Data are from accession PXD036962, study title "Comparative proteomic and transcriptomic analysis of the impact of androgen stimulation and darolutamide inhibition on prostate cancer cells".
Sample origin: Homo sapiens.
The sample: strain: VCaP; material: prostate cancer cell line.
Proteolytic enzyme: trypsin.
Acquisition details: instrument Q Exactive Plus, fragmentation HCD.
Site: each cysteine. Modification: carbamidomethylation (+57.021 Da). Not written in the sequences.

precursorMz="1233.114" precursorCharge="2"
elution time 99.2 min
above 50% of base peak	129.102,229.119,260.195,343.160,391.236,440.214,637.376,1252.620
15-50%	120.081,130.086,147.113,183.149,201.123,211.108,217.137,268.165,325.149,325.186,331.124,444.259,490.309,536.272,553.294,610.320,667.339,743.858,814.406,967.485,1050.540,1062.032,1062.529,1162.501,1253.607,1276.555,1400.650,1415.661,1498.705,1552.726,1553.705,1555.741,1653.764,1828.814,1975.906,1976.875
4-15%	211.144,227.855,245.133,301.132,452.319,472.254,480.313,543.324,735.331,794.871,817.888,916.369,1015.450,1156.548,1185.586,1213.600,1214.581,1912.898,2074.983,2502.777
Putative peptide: [Formyl]-SINPLGGFVHYGEVTNDFVMLK
Match confidence: 0.85
Runners-up: -
Modified residues: formylation on the N-terminus
Molecular formula: C113H169N27O33S
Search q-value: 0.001
Protein: Large ribosomal subunit protein uL3 (RPL3, P39023)
Position in protein: 313-334
Taxon: Homo sapiens
Observed mass: 2464.213 Da
What each peak is: 120.081 [immonium F], 129.102 [y1-H2O], 130.086 [y1-NH3], 147.113 [y1], 183.149 [internal-PL-CO], 201.123 [a2], 211.108 [b2-H2O], 211.144 [internal-PL], 217.137 [internal-ML-CO], 229.119 [b2], 245.133 [internal-ML], 260.195 [y2], 268.165 [internal-PLG], 325.149 [b3-H2O], 325.186 [internal-INP], 331.124 [internal-TND], 343.160 [b3], 391.236 [y3], 440.214 [b4], 472.254 [internal-PLGGF], 490.309 [y4], 536.272 [b5-NH3], 553.294 [b5], 610.320 [b6], 637.376 [y5], 667.339 [b7], 814.406 [b8], 817.888 [y14-NH3^2], 967.485 [y8], 1050.540 [b10], 1062.032 [y19^2], 1062.529 [y19^2+i], 1213.600 [b11], 1252.620 [y11], 1253.607 [b12-NH3], 1415.661 [y12], 1498.705 [b14], 1552.726 [y13], 1828.814 [b17], 1912.898 [y17], 1975.906 [b18], 2074.983 [b19]